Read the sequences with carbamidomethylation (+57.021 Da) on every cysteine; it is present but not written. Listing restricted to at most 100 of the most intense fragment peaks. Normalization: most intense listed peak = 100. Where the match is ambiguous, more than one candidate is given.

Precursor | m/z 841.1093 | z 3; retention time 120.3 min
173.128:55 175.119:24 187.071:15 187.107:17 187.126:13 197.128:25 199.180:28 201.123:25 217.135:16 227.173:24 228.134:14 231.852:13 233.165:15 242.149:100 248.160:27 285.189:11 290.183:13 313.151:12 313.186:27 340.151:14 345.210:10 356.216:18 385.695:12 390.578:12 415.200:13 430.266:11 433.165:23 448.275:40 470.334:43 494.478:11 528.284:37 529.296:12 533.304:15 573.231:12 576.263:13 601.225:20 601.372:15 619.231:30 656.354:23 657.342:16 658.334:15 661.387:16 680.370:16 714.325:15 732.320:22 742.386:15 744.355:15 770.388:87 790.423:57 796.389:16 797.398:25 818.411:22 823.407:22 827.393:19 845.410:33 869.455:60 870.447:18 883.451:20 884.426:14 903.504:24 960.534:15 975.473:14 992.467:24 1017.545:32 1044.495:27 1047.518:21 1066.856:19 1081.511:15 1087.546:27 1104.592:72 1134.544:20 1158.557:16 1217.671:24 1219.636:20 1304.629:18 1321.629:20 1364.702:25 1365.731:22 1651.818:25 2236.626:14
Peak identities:
ion	m/z
b3	242.149
y2	248.160
a4	285.189
b4	313.186
y4-H2O	430.266
y4	448.275
int(PGYDAD)	619.231
y6	661.387
y7	790.423
y8	903.504
y9	1017.545
b11	1044.495
y10-NH3	1087.546
y10	1104.592
y11	1217.671
Likeliest peptide: GAIAPGYDADLLFISNIENVSITK
Match probability: 90%
Formula: C114H181N27O37 | Mass error: -2.0 ppm | Intensity explained: 28% | Bonds covered: 11 of 23 | Organism: Bacillus atrophaeus

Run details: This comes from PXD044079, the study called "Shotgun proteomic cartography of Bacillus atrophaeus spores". Source species: Bacillus atrophaeus ATCC 9372. Experimental condition: strain: ATCC 9372; material: spores; extract: SDS-PAGE single band, trypsin digest. Peptides were produced with trypsin as the protease. The instrument in this experiment was Q Exactive HF.